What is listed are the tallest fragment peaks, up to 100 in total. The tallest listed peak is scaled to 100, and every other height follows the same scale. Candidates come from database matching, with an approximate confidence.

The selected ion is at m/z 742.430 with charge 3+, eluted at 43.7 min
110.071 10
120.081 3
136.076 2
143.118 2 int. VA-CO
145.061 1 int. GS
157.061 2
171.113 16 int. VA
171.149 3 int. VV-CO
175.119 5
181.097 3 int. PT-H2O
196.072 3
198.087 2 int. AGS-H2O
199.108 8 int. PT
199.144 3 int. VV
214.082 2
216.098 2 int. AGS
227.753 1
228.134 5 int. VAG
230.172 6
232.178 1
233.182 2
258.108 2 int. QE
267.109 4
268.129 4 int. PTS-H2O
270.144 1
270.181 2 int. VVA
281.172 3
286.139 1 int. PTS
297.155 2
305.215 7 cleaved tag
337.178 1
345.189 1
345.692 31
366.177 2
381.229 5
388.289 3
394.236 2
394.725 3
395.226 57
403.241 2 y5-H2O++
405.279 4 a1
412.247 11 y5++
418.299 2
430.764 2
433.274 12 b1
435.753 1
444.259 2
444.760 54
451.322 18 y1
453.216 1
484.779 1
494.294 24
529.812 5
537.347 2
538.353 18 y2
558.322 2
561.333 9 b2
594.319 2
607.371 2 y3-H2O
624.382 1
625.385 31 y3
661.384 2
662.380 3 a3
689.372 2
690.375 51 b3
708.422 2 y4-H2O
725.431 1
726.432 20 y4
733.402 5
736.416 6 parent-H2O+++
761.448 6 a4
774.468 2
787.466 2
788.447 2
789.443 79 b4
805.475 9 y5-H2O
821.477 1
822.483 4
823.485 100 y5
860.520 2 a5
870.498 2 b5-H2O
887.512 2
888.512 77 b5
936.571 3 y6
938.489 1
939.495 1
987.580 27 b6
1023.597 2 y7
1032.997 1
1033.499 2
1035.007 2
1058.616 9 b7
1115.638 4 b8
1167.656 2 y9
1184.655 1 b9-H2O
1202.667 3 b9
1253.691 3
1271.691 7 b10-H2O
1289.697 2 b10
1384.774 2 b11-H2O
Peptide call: (tmtpro)-QQEVVVAGSSLPTSSK(tmtpro), probability 99%
PTMs: a TMTpro tag on the N-terminus and a TMTpro tag on K16; Formula: C84[13C]14H167N21[15N]4O32; Calculated monoisotopic mass: 2224.2560 Da; Explained intensity: 67%; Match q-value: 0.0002; Protein: Golgi resident protein GCP60 (ACBD3, Q9H3P7); Protein positions: 307-322; Measured neutral mass: 2224.268 Da

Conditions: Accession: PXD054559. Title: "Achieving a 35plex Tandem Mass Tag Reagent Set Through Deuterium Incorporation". The sample was obtained from Homo sapiens. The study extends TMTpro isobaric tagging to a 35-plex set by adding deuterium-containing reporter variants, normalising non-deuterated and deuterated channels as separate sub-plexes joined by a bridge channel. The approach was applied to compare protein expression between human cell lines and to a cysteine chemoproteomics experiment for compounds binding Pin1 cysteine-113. Conditions of this sample: material: cells. Cleavage enzyme: trypsin. The spectra were recorded with HCD fragmentation.